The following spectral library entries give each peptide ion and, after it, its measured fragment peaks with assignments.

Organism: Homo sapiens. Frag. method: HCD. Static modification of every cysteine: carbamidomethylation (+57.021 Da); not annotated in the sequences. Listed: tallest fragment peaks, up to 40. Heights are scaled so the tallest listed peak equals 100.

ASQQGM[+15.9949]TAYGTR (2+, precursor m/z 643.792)
pk 110.555 14
pk 123.978 7
pk 129.066 13
pk 129.518 7
pk 131.082 10 <a2>
pk 141.066 7 <b2-H2O>
pk 158.092 8 <y1-NH3>
pk 159.076 13 <b2>
pk 171.191 7
pk 175.119 41 <y1>
pk 202.377 8
pk 202.941 8
pk 216.098 16 <internal SQ>
pk 216.868 9
pk 222.598 7
pk 226.603 9
pk 239.114 13
pk 240.098 21
pk 257.124 13 <internal QQ>
pk 269.124 16 <b3-H2O>
pk 284.009 16
pk 297.117 10
pk 298.568 11
pk 315.039 15
pk 316.097 10
pk 333.186 51 <y3>
pk 442.185 14
pk 496.253 70 <y4>
pk 567.291 20 <y5>
pk 668.332 73 <y6>
pk 808.393 100 <y8-CH4SO>
pk 809.387 13
pk 872.394 62 <y8>
pk 893.848 13
pk 926.930 12
pk 936.450 22 <y9-CH4SO>
pk 1000.450 44 <y9>
Estimated confidence: 0.99

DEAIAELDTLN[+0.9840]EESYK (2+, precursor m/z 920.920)
pk 157.133 5 <internal AI-CO>
pk 185.128 9 <internal AI>
pk 187.071 8
pk 201.086 10 <internal EA>
pk 217.082 26 <a2>
pk 228.098 6
pk 245.077 98 <b2>
pk 258.108 9
pk 315.129 8
pk 316.114 100 <b3>
pk 347.193 8
pk 358.160 6 <internal ELD>
pk 375.202 5
pk 387.152 8
pk 397.207 12 <y3>
pk 411.187 7 <b4-H2O>
pk 429.198 13 <b4>
pk 526.250 7 <y4>
pk 629.276 7 <b6>
pk 655.295 9 <y5>
pk 770.318 11 <y6>
pk 790.371 7 <y14-NH3(2+)>
pk 875.442 12
pk 883.405 10 <y7>
pk 984.451 18 <y8>
pk 1022.516 21
pk 1099.480 18 <y9>
pk 1133.549 11
pk 1150.576 9
pk 1212.563 17 <y10>
pk 1249.645 10
pk 1323.600 8 <y11-H2O>
pk 1341.609 16 <y11>
pk 1382.628 7
pk 1394.635 8 <y12-H2O>
pk 1412.645 31 <y12>
pk 1477.197 6
pk 1495.701 8
pk 1629.085 5
pk 1695.794 10
Estimated confidence: 0.99

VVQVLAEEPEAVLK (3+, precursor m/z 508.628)
pk 129.102 18 <y1-H2O>
pk 130.086 13 <y1-NH3>
pk 133.061 24
pk 147.113 24 <y1>
pk 152.057 26
pk 171.149 29 <a2>
pk 175.119 30
pk 183.113 11
pk 187.071 23
pk 199.144 15 <b2>
pk 200.140 15
pk 201.087 25
pk 201.124 11
pk 213.159 14
pk 227.102 16
pk 228.134 23
pk 244.093 31
pk 254.149 20
pk 260.196 22 <y2>
pk 288.203 19
pk 298.139 28 <internal PEA>
pk 300.155 21 <internal EAV>
pk 327.202 62 <b3>
pk 328.702 63 <y6(2+)>
pk 341.219 12 <internal QVL>
pk 369.213 12
pk 397.207 28 <internal PEAV>
pk 401.287 27
pk 426.272 27 <b4>
pk 430.302 22 <y4>
pk 516.313 21
pk 559.340 13 <y5>
pk 587.367 15
pk 610.389 13 <b6>
pk 617.360 97
pk 656.397 100 <y6>
pk 702.394 13
pk 716.427 66
pk 773.428 44
pk 785.430 11
Estimated confidence: 0.99